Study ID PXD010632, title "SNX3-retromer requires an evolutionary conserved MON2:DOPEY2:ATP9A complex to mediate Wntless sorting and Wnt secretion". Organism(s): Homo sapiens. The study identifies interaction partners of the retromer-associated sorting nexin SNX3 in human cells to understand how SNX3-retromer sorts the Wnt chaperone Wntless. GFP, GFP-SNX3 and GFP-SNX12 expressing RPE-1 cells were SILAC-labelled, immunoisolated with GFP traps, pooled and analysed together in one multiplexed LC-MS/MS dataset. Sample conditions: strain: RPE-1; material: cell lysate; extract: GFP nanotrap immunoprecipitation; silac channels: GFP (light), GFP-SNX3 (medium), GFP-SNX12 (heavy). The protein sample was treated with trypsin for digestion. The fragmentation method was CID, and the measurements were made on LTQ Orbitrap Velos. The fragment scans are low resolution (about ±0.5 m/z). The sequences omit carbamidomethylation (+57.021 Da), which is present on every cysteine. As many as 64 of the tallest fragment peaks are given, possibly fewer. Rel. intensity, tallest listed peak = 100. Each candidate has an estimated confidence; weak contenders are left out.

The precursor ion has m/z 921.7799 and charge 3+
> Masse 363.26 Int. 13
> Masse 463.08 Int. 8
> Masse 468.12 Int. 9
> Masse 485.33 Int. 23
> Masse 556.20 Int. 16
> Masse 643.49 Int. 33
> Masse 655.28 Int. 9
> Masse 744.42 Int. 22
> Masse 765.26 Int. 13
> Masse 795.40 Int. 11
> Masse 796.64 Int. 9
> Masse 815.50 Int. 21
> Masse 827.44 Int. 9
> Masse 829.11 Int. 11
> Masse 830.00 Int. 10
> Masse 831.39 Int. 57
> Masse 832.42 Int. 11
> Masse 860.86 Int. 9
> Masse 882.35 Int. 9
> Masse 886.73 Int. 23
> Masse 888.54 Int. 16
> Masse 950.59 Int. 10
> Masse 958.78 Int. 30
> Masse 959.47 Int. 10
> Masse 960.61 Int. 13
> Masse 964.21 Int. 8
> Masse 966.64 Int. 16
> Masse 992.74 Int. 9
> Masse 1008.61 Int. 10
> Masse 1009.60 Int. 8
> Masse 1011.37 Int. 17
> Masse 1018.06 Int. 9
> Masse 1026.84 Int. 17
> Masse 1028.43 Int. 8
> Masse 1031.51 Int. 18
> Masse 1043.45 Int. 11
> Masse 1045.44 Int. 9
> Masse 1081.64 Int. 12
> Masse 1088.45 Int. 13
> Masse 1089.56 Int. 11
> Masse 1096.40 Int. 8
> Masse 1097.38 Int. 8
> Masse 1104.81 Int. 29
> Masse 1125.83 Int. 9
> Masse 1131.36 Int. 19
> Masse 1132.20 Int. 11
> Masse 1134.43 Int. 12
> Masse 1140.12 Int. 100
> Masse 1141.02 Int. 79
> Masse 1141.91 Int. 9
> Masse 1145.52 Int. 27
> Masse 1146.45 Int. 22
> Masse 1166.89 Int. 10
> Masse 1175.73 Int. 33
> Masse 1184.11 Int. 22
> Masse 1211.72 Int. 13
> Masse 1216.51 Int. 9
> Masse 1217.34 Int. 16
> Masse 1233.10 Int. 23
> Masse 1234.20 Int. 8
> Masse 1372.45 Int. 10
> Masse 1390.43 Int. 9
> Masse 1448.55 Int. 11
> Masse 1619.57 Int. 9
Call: VNEAAPEK(+8)PQDDSGTAGGISSTSASVNR(+10)
Assignment confidence: 99%
Chemical formula: C98[13C]12H181N29[15N]6O47
Precursor error: +3.8 ppm
Explained intensity: 44%
From protein: E3 ubiquitin-protein ligase UBR4 (UBR4, Q5T4S7)
Position in protein: 3767-3794
Organism: Homo sapiens
Neutral mass: 2762.318 Da
Order taken from the database: V1-A4, A5-E7, K8-T15, I19-S20, A24-V26, N27-R28
Peak annotations: 468.12: b5-NH3 or y4-NH3, 485.33: y4 or b5, 556.20: y5, 643.49: y6, 744.42: y7, 831.39: y8, 832.42: y8 iso1, 1026.84: y21++, 1031.51: y10, 1088.45: y11, 1089.56: y11 iso1, 1104.81: b23++, 1140.12: y23++ or b24++, 1145.52: y12, 1146.45: y12 iso1, 1175.73: y24++, 1216.51: y13, 1233.10: b26++